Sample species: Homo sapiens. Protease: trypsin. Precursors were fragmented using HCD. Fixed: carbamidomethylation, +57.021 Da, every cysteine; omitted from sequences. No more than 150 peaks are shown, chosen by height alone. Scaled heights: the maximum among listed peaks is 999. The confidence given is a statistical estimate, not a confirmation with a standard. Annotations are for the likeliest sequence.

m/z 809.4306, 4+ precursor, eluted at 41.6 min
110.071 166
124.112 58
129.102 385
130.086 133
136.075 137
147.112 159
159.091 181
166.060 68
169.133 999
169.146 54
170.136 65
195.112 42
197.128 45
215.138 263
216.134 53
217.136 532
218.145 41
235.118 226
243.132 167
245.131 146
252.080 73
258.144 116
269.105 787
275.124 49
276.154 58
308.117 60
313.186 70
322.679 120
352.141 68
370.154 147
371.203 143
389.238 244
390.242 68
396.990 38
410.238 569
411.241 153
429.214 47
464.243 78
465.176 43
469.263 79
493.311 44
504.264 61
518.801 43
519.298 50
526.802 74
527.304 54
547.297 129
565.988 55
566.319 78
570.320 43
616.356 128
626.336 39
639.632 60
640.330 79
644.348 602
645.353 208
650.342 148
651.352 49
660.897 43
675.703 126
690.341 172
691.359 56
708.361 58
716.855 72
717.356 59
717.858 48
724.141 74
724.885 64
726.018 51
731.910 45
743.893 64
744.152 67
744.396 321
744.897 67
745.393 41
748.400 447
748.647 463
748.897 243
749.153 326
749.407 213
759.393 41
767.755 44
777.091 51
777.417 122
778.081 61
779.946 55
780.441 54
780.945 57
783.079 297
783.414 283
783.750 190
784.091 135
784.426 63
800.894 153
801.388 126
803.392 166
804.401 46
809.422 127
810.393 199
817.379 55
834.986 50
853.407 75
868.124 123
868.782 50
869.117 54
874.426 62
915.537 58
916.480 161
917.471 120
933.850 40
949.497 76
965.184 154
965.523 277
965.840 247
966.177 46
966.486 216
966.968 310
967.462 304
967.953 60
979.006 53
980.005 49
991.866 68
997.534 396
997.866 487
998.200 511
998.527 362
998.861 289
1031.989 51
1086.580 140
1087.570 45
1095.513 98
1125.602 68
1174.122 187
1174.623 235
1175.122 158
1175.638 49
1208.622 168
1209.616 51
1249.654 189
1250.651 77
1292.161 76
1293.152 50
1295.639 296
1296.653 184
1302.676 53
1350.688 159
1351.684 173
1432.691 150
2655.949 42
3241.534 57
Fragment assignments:
147.112  y1
276.154  y2
389.238  y3
504.264  y4
690.341  y5
853.407  y6
966.486  y7
1095.513  y8
1208.622  y9
1295.639  y10
1432.691  y11
716.855  y11²⁺
949.497  y15²⁺
1125.602  y19²⁺
1174.122  y20²⁺
783.079  y20³⁺
965.184  y25³⁺
724.141  y25⁴⁺
997.534  y26³⁺
748.400  y26⁴⁺
245.131  b2
129.102  y1-H2O
130.086  y1-NH3
258.144  y2-H2O
217.136  a2
313.186  PSK internal
410.238  PPSK internal
465.176  YWD internal
547.297  PSKPH internal
644.348  PPSKPH internal
110.071  Imm-H
136.075  Imm-Y
159.091  Imm-W
390.242  y3 13C
411.241  PPSK internal 13C
645.353  PPSKPH internal 13C
717.356  y11²⁺ 13C
717.858  y11²⁺ 13C2
748.647  y26⁴⁺ 13C
748.897  y26⁴⁺ 13C2
749.153  y26⁴⁺ 13C3
783.414  y20³⁺ 13C
783.750  y20³⁺ 13C2
784.091  y20³⁺ 13C3
965.523  y25³⁺ 13C
997.866  y26³⁺ 13C
998.200  y26³⁺ 13C2
998.527  y26³⁺ 13C3
1174.623  y20²⁺ 13C
1175.122  y20²⁺ 13C2
1209.616  y9 13C
1296.653  y10 13C
Candidates, best first:
- IMPPSKPHPPVVGKVTHHSIELYWDLEK	0.99
Chemical formula: C151H232N38O39S
Mass error: -3.9 ppm
Protein's organism: Homo sapiens
Stretches of unproven order: I1-M2, P4-H8, P10-G13, K14-H17
Probable co-eluting peptide: MHTYGIIYTGYATK (2+, m/z 809.90): b2 269.105, b3 370.154, y6 640.330, y7 803.392, y8 916.480, y10 1086.580, y12 1350.688